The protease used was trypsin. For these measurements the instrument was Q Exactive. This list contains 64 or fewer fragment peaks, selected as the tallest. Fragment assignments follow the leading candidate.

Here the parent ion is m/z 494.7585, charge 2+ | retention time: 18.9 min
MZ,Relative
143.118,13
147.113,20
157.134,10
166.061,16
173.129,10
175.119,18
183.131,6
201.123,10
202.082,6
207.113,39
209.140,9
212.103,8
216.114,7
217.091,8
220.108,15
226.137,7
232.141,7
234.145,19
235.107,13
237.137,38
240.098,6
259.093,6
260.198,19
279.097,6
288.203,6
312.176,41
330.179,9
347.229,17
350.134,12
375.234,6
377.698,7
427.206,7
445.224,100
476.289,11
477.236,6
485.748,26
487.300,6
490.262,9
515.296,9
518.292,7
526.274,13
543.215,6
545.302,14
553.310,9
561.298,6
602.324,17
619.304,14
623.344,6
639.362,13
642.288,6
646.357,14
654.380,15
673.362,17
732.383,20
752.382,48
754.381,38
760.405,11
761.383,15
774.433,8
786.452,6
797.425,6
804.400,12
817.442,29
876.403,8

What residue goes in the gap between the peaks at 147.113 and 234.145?
The gap is 87.032, which matches serine (S), residue mass 87.032.

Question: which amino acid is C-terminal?
Lysine, K.

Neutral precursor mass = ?
987.502 Da, from (m/z − 1.00728) × 2.

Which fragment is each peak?
147.11 = y1+ +K; 234.15 = y2+ +S; 347.23 = y3+ +L; 623.34 = y5+ +EF; 312.18 = y5++; 752.38 = y6+ +E; 445.22 = y7++ +H; 237.14 = b2+ +VH; 642.29 = b5+ +EEF; 476.29 = y4-H2O+; 209.14 = a2+; 485.75 = p-H2O++; 477.24 = int EFLS

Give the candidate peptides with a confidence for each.
#1 VHEEFLSK | 99%

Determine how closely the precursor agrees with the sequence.
The calculated m/z equals 494.7585; accordingly, the error equals -0.1 ppm.

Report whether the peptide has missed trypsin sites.
None.

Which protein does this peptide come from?
Protein CROWDED NUCLEI 2 (CRWN2, Q9SAF6), residues 535 to 542 (not unique: other genes encoding it, 5).

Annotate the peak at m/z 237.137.
m/z: 237.137 | Ion: b2+ | Description: the first 2 residues (VH), charge 1+